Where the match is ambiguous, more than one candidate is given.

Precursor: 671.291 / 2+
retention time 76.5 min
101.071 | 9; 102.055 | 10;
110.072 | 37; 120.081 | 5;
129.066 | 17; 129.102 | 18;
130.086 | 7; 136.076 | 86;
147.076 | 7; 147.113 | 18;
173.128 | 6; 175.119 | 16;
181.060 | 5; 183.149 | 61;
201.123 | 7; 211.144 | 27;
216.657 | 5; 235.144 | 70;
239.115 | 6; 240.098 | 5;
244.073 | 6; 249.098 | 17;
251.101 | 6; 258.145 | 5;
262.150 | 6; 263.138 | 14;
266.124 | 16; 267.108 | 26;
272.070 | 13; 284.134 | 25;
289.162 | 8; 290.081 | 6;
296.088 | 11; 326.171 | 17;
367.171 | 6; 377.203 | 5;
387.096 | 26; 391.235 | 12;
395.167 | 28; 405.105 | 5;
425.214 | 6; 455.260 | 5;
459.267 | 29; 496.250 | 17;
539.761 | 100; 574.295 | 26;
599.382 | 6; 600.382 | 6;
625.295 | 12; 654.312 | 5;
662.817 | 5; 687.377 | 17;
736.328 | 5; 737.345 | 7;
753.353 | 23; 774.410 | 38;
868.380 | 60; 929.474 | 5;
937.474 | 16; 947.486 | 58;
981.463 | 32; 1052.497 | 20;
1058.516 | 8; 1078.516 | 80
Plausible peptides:
  EC[Carbamidomethyl]DYSIDGINR (prob. 99%)
Modifications: carbamidomethylation on C2
Calculated monoisotopic mass: 1340.5667 Da
Explained intensity: 25%
Bond coverage: 8 of 10
Organism: Homo sapiens
Residues whose order the peaks leave open: E1-C2, G8-I9
Peak assignments: 102.055 a1, 136.076 immonium Y, 175.119 y1, 272.070 b2-H2O, 289.162 y2, 290.081 b2, 387.096 b3-H2O, 405.105 b3, 459.267 y4, 574.295 y5, 687.377 y6, 774.410 y7, 937.474 y8, 1052.497 y9
Probably co-isolated: YVPLDQEAYSR [z=2] - 262.150 y2, 263.138 b2, 425.214 y3, 496.250 y4, 625.295 y5, 753.353 y6, 868.380 y7, 981.463 y8, 1078.516 y9

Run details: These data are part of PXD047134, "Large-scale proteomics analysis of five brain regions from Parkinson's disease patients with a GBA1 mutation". The sample comes from Homo sapiens. Conditions of this sample: material: brain tissue; clinical group: idiopathic Parkinson's disease. Digestion protease: trypsin. The instrument was Q Exactive HF, and the fragmentation method was HCD.